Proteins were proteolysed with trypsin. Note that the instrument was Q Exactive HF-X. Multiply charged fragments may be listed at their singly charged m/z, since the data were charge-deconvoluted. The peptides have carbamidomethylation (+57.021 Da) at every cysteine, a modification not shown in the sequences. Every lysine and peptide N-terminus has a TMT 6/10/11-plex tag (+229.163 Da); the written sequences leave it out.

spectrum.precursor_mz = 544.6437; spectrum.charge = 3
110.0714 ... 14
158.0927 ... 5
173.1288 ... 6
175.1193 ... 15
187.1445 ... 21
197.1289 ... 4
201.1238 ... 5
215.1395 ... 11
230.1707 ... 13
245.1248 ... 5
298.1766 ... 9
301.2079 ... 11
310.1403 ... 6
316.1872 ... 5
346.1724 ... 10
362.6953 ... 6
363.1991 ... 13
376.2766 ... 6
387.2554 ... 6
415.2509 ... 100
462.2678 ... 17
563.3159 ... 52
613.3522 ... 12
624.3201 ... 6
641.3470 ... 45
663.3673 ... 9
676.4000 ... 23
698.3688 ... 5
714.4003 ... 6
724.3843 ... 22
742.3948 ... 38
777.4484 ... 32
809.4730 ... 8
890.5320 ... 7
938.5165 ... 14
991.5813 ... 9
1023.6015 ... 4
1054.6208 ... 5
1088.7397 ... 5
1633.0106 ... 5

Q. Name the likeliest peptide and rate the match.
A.
  ANPETLTITVTSR 0.99

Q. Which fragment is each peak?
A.
mz,ion
175.1193,y1+
363.1991,y3+
462.2678,y4+
563.3159,y5+
676.4000,y6+
777.4484,y7+
890.5320,y8+
991.5813,y9+
301.2079,b1+
415.2509,b2+
641.3470,b4+
742.3948,b5+
158.0927,y1-NH3+
245.1248,y2-NH3+
346.1724,y3-NH3+
624.3201,b4-NH3+
724.3843,b5-H2O+
938.5165,b7-H2O+
387.2554,a2+
613.3522,a4+
714.4003,a5+
173.1288,TV-CO internal
187.1445,TL-CO internal
197.1289,TL-H2O internal
201.1238,TV internal
215.1395,TL internal
298.1766,TLT-H2O internal
316.1872,TLT internal
230.1707,intact tag

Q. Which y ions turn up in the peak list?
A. y1, y3, y4, y5, y6, y7, y8 and y9.

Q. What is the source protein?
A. Calcium-activated chloride channel regulator 4 (CLCA4, Q14CN2), residues 573 to 585.

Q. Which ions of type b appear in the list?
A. b1, b2, b4 and b5.